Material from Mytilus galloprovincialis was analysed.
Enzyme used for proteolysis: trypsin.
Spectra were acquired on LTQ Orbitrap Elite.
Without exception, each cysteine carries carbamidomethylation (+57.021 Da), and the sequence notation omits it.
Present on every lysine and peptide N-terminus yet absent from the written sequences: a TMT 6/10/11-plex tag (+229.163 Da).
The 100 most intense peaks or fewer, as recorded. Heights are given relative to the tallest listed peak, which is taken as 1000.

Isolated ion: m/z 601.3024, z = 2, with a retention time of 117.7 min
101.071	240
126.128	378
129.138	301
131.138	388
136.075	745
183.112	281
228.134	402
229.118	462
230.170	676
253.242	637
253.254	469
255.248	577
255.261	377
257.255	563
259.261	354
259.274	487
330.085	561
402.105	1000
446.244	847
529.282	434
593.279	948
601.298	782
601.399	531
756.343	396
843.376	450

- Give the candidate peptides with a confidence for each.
  SEM(+15.99)YSLQV [98%]

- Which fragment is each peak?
  - 101.071: imm Q
- 126.128: reporter
- 129.138: reporter
- 131.138: reporter
- 136.075: imm Y
- 228.134: y(2)-H2O
- 229.118: y(2)-NH3
- 230.170: tag ion
- 446.244: b(2)
- 529.282: b(3)-CH4SO
- 593.279: b(3)
- 601.298: prec(2+)
- 756.343: b(4)
- 843.376: b(5)